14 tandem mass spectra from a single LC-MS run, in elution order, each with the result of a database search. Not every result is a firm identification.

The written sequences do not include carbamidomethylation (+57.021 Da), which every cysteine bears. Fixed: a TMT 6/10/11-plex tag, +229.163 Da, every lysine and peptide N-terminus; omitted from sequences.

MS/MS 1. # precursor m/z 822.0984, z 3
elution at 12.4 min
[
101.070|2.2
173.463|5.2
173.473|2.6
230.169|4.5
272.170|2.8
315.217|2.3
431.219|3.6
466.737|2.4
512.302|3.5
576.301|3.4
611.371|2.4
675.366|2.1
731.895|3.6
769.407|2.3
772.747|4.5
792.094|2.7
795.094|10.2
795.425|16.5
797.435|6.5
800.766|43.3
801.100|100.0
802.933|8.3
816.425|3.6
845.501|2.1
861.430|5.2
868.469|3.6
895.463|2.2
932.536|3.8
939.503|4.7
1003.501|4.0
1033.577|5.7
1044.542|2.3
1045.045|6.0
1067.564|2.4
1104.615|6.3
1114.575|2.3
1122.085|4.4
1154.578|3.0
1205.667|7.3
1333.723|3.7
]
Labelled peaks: 101.07 (imm Q), 230.17 (intact tag), 272.17 (y2), 315.22 (y3++), 512.30 (b3-CH4SO), 576.30 (b3), 611.37 (b4-CH4SO), 675.37 (b4), 797.44 (b6-CH4SO), 800.77 (parent-CH4SO+++), 801.10 (parent-CH4SO+++ isotope), 816.43 (parent-NH3+++), 845.50 (y5), 861.43 (b6), 868.47 (b7-CH4SO), 895.46 (y15++), 932.54 (y6), 939.50 (b8-CH4SO), 1003.50 (b8), 1033.58 (y7), 1044.54 (y18++), 1067.56 (b9-CH4SO), 1104.62 (y8), 1205.67 (y9), 1333.72 (y10)
Ranking:
1. M[Oxidation]AQVADAAQQTATSSEKPR | secure, 99%
Modified residues: oxidation on M1 | Calculated monoisotopic mass: 2463.2793 Da | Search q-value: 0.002 | Neutral mass: 2463.273 Da

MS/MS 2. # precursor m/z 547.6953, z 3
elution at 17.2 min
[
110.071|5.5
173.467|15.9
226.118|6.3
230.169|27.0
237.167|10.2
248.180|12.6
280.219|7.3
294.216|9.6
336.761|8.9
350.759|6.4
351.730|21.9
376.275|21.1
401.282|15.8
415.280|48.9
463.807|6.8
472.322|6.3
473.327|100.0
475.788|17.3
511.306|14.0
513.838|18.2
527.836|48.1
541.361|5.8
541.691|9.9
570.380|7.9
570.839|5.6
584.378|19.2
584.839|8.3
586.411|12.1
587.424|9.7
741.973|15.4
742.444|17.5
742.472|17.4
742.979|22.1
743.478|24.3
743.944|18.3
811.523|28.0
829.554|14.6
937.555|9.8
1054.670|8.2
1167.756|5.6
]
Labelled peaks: 226.12 (int PQ), 230.17 (intact tag), 237.17 (y2++), 294.22 (b1++), 350.76 (b2++), 376.28 (y1), 415.28 (b3++), 463.81 (b4++), 473.33 (y2), 527.84 (b5++), 541.36 (parent-H2O+++), 541.69 (parent-NH3+++), 584.38 (b6++), 586.41 (y3), 587.42 (b1), 811.52 (y5), 829.55 (b3), 1054.67 (b5), 1167.76 (b6)
Ranking:
1. KIEPQLPK picked at isotope +1 | secure, 99%
Modified residues: only the fixed ones | Calculated monoisotopic mass: 1639.0641 Da | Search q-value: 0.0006 | Neutral mass: 1640.064 Da (M+1 peak)

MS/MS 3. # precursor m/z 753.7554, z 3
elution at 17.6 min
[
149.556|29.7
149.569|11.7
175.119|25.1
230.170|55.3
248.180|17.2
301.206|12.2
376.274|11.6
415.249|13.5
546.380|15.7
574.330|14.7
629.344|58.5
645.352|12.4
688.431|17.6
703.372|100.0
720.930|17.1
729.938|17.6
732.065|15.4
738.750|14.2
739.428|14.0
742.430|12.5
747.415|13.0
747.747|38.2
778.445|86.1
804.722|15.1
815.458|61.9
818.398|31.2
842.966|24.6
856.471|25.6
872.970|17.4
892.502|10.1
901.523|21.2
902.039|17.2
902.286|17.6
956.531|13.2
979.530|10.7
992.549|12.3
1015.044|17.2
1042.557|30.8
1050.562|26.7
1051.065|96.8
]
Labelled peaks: 175.12 (y1), 230.17 (intact tag), 301.21 (b1), 415.25 (b2), 574.33 (y5), 629.34 (b4), 645.35 (y9++), 703.37 (y6), 720.93 (b9++), 742.43 (b5), 747.42 (parent-H2O+++), 747.75 (parent-NH3+++), 778.45 (b10++), 815.46 (y12++), 818.40 (y7), 842.97 (b11++), 856.47 (b6), 872.97 (y13++), 892.50 (b12++), 956.53 (b13++), 979.53 (y15++)
Ranking:
1. ANVDLNINKN[Deamidated]EVQATR picked at isotope +1 | probable, 90%
Modified residues: deamidation on N10 | Calculated monoisotopic mass: 2257.2432 Da | Neutral mass: 2258.244 Da (M+1 peak)

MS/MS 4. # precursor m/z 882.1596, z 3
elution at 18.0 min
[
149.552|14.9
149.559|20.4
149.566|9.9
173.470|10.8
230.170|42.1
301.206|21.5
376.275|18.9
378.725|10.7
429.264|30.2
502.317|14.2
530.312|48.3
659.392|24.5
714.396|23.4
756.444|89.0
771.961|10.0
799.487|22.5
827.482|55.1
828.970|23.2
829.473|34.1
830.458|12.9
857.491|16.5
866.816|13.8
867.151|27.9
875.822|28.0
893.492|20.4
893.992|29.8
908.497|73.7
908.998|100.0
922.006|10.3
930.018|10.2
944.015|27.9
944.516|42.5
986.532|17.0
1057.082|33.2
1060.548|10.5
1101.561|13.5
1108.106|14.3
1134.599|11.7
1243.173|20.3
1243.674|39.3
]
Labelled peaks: 230.17 (intact tag), 301.21 (b1), 376.28 (y1), 378.73 (y5++), 429.26 (b2), 502.32 (a3), 530.31 (b3), 659.39 (y4), 714.40 (b5), 756.44 (y5), 799.49 (a6), 827.48 (b6), 828.97 (b11++), 829.47 (b11++ isotope), 830.46 (int PPYKD), 857.49 (y6), 875.82 (parent-NH3+++), 893.49 (b12++), 893.99 (b12++ isotope), 908.50 (y12++), 909.00 (y12++ isotope), 944.02 (b13++), 944.52 (b13++ isotope), 986.53 (y7), 1057.08 (y15++), 1101.56 (y8)
Ranking:
1. AQTPSLPPYKDETPPGEK picked at isotope +2 | secure, 99%
Modified residues: only the fixed ones | Calculated monoisotopic mass: 2641.4572 Da | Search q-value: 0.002 | Neutral mass: 2643.457 Da (M+2 peak)

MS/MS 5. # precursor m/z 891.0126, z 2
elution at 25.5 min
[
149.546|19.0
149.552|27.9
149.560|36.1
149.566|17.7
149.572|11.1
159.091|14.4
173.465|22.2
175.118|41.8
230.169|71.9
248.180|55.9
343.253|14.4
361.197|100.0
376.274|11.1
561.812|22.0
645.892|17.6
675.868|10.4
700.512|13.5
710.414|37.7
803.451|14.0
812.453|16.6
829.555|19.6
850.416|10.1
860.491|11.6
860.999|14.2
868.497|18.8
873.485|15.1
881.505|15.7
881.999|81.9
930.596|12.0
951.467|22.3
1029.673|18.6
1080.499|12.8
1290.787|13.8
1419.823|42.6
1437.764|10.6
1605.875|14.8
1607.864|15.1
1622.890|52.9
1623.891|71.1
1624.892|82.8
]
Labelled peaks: 159.09 (imm W), 175.12 (y1), 230.17 (intact tag), 343.25 (b1), 361.20 (y2), 645.89 (b7++), 700.51 (b2), 710.41 (b8++), 803.45 (b9++), 829.56 (b3), 850.42 (y6), 881.51 (parent-H2O++), 882.00 (parent-NH3++), 930.60 (b4), 951.47 (y7), 1029.67 (b5), 1080.50 (y8), 1290.79 (b7), 1419.82 (b8), 1437.76 (y9)
Ranking:
1. LKETVFNEWR picked at isotope +1 | secure, 99%
Modified residues: only the fixed ones | Calculated monoisotopic mass: 1779.0085 Da | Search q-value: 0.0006 | Neutral mass: 1780.011 Da (M+1 peak)

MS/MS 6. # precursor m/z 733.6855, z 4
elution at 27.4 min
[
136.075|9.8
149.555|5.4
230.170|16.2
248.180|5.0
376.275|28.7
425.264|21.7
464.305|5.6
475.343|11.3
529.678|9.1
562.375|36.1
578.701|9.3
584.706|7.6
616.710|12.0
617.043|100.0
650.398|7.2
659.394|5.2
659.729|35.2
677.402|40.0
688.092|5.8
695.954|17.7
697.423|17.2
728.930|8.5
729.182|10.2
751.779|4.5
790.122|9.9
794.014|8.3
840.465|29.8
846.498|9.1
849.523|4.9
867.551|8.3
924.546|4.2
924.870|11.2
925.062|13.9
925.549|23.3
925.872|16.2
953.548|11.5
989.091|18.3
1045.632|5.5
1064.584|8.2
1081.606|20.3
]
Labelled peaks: 136.08 (imm Y), 230.17 (intact tag), 376.28 (y1), 425.26 (b3++), 464.31 (b6+++), 475.34 (y2), 529.68 (b8+++), 562.38 (y3), 578.70 (b9+++), 617.04 (b10+++), 659.39 (y4-H2O), 659.73 (b11+++), 677.40 (y4), 695.95 (b6++), 697.42 (b12+++), 728.93 (parent-NH3++++), 729.18 (parent-NH3++++ isotope), 751.78 (b13+++), 790.12 (b14+++), 794.01 (b8++), 840.47 (y5), 849.52 (b3), 867.55 (b9++), 925.06 (b10++), 953.55 (y6), 989.09 (b11++), 1045.63 (b12++), 1064.58 (y7-NH3), 1081.61 (y7)
Ranking:
1. FKDALKPVFN[Deamidated]QLYDSVK picked at isotope +2 | probable, 90%
Modified residues: deamidation on N10 | Calculated monoisotopic mass: 2928.7136 Da | Neutral mass: 2930.713 Da (M+2 peak)

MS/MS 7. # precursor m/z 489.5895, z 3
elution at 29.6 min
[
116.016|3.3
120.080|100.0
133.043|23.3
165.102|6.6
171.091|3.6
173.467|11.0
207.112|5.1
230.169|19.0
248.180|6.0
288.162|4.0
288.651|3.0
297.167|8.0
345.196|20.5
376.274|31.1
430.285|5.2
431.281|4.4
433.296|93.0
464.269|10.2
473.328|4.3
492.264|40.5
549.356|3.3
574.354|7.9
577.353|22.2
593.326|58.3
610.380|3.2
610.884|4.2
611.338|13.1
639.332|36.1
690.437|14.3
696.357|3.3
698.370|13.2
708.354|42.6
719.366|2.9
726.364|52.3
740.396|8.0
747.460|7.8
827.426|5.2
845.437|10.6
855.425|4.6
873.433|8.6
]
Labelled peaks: 120.08 (imm F), 133.04 (imm C(cam)), 230.17 (intact tag), 288.65 (y3-NH3++), 297.17 (y3++), 345.20 (b1), 376.27 (y1), 433.30 (y2), 464.27 (a2), 492.26 (b2), 593.33 (y3), 611.34 (a3), 639.33 (b3), 698.37 (a4), 708.35 (b4-H2O), 726.36 (b4), 740.40 (y4), 827.43 (y5), 845.44 (a5), 855.43 (b5-H2O), 873.43 (b5)
Ranking:
1. DFFSFCGK picked at isotope +1 | secure, 99%
Modified residues: only the fixed ones | Calculated monoisotopic mass: 1464.7477 Da | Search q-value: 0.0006 | Neutral mass: 1465.747 Da (M+1 peak)

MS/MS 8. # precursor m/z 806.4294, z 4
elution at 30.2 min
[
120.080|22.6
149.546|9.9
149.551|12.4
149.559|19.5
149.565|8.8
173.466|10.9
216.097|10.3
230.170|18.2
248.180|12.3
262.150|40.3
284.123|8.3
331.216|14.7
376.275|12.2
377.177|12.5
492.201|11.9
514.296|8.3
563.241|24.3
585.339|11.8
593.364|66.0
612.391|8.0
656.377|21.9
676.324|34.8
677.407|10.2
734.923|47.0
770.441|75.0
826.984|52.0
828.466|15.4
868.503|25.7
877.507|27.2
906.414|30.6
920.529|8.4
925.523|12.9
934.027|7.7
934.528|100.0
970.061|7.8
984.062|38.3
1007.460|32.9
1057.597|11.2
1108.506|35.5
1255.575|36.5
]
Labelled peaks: 120.08 (imm F), 216.10 (int TN), 230.17 (intact tag), 262.15 (y2), 284.12 (int PAD), 331.22 (b1), 377.18 (y3), 492.20 (y4), 563.24 (y5), 593.36 (b7++), 612.39 (b4), 676.32 (y6), 677.41 (b9++), 734.92 (b10++), 770.44 (b11++), 826.98 (b12++), 828.47 (b6), 868.50 (b13-H2O++), 877.51 (b13++), 906.41 (y8), 925.52 (b14-H2O++), 934.53 (b14++), 984.06 (b15++), 1007.46 (y9), 1057.60 (b16++), 1108.51 (y10), 1255.58 (y11)
Ranking:
1. TPLATDKPADAITNVFTTTELADDSR picked at isotope +1 | secure, 99%
Modified residues: only the fixed ones | Calculated monoisotopic mass: 3220.6869 Da | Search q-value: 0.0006 | Neutral mass: 3221.688 Da (M+1 peak)

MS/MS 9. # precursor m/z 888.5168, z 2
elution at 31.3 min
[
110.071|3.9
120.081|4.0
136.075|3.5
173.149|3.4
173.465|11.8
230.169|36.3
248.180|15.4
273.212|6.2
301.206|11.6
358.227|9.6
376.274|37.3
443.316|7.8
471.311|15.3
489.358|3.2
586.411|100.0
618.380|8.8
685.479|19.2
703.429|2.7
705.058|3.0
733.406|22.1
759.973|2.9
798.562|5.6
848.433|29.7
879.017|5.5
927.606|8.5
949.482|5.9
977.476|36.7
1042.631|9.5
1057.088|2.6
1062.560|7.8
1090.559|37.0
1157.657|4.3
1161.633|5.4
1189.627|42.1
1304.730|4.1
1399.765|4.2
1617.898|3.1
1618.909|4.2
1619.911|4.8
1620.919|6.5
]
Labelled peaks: 120.08 (imm F), 230.17 (intact tag), 273.21 (a1), 301.21 (b1), 358.23 (b2), 376.27 (y1), 443.32 (a3), 471.31 (b3), 489.36 (y2), 586.41 (y3), 618.38 (b4), 685.48 (y4), 733.41 (b5), 798.56 (y5), 848.43 (b6), 879.02 (parent-H2O++), 927.61 (y6), 949.48 (a7), 977.48 (b7), 1042.63 (y7), 1062.56 (a8), 1090.56 (b8), 1157.66 (y8), 1161.63 (a9), 1189.63 (b9), 1304.73 (y9), 1399.77 (b11)
Ranking:
1. AGLFDDEIVPIK picked at isotope +1 | secure, 99%
Modified residues: only the fixed ones | Calculated monoisotopic mass: 1774.0282 Da | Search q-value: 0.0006 | Neutral mass: 1775.019 Da (M+1 peak)

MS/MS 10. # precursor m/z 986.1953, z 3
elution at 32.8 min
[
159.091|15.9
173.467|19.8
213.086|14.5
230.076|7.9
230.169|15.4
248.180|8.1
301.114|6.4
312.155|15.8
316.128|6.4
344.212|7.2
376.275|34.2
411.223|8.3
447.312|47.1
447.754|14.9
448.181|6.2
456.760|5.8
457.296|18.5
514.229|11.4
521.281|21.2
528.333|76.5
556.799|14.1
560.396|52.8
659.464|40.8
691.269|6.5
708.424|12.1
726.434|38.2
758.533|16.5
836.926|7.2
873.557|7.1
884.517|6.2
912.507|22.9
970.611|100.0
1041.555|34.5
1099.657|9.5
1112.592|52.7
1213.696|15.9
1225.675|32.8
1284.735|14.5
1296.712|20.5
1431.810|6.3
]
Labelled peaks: 159.09 (imm W), 213.09 (int PD), 230.08 (int N[Deamidated]N), 230.17 (intact tag), 301.11 (int AN[Deamidated]N), 312.16 (int PDV), 316.13 (int WE), 344.21 (b1), 376.28 (y1), 411.22 (int PDVV), 447.31 (y2), 448.18 (int AN[Deamidated]NF), 457.30 (b2), 514.23 (int PTWE), 528.33 (b3), 560.40 (y3), 659.46 (y4), 708.42 (b5-H2O), 726.43 (b5), 758.53 (y5), 873.56 (y6), 884.52 (a6), 912.51 (b6), 970.61 (y7), 1041.56 (b7), 1099.66 (y8), 1112.59 (b8), 1213.70 (y9), 1225.68 (b9), 1284.74 (y10), 1296.71 (b10), 1431.81 (y11)
Ranking:
1. NLAPTWEALAN[Deamidated]NFANEPDVVIAK | uncertain, 45%
2. NLAPTWEALANN[Deamidated]FANEPDVVIAK | uncertain, 45%
Neutral mass: 2955.564 Da

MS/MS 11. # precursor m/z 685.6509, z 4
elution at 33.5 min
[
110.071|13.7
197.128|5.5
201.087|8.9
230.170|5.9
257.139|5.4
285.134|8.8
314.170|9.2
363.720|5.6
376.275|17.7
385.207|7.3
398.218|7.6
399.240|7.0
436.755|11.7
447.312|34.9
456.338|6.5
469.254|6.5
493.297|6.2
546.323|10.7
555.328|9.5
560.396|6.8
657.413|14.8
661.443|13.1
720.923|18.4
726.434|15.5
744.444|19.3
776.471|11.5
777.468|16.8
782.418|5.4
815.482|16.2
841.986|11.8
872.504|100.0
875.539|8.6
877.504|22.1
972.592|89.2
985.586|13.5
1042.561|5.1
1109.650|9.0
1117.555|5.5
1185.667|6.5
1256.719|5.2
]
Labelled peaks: 110.07 (imm H), 197.13 (int PV), 201.09 (int AE), 230.17 (intact tag), 257.14 (int FH-CO), 285.13 (int FH), 314.17 (int IAE), 376.28 (y1), 385.21 (int AELA), 398.22 (int IFH), 447.31 (y2), 456.34 (b2), 469.25 (int AIFH), 546.32 (y8-H2O++), 555.33 (y8++), 560.40 (y3), 657.41 (b5), 661.44 (y4), 720.92 (y11++), 726.43 (b6-H2O), 744.44 (b6), 776.47 (y5), 777.47 (y12++), 815.48 (b7), 841.99 (y13++), 872.50 (b8), 875.54 (y6), 877.50 (y14++), 972.59 (y7), 985.59 (b9), 1109.65 (y8), 1185.67 (b11), 1256.72 (y9)
Ranking:
1. LLGSGSAGIAELAIFHPVDTIAK picked at isotope +1 | secure, 99%
Modified residues: only the fixed ones | Calculated monoisotopic mass: 2737.5784 Da | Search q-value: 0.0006 | Neutral mass: 2738.574 Da (M+1 peak)

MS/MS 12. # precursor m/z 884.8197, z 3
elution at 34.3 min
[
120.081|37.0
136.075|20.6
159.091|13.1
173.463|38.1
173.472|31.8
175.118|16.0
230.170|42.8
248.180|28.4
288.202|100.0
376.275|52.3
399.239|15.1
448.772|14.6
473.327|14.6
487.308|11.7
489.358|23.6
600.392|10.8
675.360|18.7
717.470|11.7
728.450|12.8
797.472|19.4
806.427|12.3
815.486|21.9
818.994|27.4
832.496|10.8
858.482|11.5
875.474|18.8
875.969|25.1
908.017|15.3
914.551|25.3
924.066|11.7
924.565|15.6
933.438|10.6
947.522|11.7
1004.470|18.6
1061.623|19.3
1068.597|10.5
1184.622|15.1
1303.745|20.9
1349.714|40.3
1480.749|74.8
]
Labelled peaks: 120.08 (imm F), 230.17 (intact tag), 376.28 (y1), 487.31 (b3), 489.36 (y2), 600.39 (b4), 675.36 (y10++), 717.47 (y4), 728.45 (b5), 797.47 (b6-H2O), 815.49 (b6), 832.50 (y5), 914.55 (b7), 947.52 (y6), 1061.62 (b8), 1303.75 (b10), 1349.71 (y10)
Ranking:
1. SLGIQSVFLQ[Deamidated]PGTFDDEVLK | probable, 90%
Modified residues: deamidation on Q10 | Calculated monoisotopic mass: 2651.4464 Da | Neutral mass: 2651.437 Da

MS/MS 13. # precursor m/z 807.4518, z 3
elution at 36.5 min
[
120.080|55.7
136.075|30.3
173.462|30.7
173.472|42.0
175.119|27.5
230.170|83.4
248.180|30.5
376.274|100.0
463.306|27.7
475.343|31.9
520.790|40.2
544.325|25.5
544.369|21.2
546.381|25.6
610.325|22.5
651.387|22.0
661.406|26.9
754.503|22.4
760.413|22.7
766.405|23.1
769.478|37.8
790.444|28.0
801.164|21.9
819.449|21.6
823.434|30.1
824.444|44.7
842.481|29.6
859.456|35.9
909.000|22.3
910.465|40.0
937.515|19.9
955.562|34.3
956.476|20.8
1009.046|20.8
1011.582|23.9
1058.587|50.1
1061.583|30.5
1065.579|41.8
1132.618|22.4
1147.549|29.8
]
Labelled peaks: 120.08 (imm F), 230.17 (intact tag), 376.27 (y1), 475.34 (y2), 546.38 (y3), 661.41 (y4), 769.48 (b6), 790.44 (y5), 937.52 (y6), 1058.59 (b9), 1065.58 (y8)
Ranking:
1. IGIGAQMTGLALGAFEN[Deamidated]AVK | probable, 90%
Modified residues: deamidation on N17 | Calculated monoisotopic mass: 2419.3551 Da | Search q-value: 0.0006 | Neutral mass: 2419.334 Da

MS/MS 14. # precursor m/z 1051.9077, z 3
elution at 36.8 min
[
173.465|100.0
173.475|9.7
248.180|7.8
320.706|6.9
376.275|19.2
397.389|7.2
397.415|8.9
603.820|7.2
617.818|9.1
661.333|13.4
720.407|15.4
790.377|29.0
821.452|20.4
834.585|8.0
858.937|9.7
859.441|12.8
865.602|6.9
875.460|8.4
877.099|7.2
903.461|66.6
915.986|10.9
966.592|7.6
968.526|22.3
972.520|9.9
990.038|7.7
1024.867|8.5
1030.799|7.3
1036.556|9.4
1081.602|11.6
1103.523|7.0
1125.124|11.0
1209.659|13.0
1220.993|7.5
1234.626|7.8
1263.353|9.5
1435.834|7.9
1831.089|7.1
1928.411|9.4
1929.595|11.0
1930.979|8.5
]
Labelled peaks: 376.28 (y1), 617.82 (b9++), 661.33 (b4), 720.41 (y5), 790.38 (b5), 821.45 (y6), 858.94 (b14++), 859.44 (b14++ isotope), 903.46 (b6), 968.53 (y7), 1081.60 (y8), 1125.12 (y19++), 1209.66 (y9), 1234.63 (b9), 1435.83 (y11)
Ranking:
1. SDTQEIPPHSPIGQLIQLFTSAGEK picked at isotope +2 | probable, 95%
Modified residues: only the fixed ones | Calculated monoisotopic mass: 3150.6967 Da | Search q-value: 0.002 | Neutral mass: 3152.701 Da (M+2 peak)

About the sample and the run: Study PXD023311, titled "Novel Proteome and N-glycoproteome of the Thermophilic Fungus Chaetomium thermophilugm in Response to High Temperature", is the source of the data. The sample derives from Thermochaetoides thermophila. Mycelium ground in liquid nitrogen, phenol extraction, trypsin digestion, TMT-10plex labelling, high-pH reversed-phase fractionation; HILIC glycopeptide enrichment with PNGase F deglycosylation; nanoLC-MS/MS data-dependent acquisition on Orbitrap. Cleavage enzyme: trypsin. Precursors were fragmented using HCD; instrument: Q Exactive Plus.